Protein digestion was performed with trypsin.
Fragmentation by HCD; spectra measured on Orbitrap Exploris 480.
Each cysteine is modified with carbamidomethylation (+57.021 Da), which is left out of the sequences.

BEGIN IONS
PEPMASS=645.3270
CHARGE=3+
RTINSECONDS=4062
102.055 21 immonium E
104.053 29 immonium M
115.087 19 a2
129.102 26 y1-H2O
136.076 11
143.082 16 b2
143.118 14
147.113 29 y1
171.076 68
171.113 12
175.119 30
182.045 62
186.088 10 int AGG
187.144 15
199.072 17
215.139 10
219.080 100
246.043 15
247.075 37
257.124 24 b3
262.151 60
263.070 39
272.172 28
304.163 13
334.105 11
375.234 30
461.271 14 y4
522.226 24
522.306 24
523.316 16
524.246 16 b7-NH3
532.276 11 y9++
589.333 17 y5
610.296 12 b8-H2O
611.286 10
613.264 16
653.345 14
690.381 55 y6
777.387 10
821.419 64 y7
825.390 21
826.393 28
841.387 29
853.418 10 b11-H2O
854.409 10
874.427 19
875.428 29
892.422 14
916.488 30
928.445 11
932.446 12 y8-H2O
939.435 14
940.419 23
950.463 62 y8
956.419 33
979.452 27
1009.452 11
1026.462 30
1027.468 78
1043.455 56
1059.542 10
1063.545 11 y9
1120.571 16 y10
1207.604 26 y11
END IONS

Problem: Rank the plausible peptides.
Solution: AANAGGVSVSGLEMTQNSIK [0.99]
Likely co-fragmented peptide: DM[Oxidation]SNGDMFLSR, charge 2, m/z 644.77; its peaks: 175.119 = y1; 262.151 = y2; 263.070 = b2; 375.234 = y3; 522.306 = y4; 653.345 = y5; 825.390 = y7; 939.435 = y8; 1026.462 = y9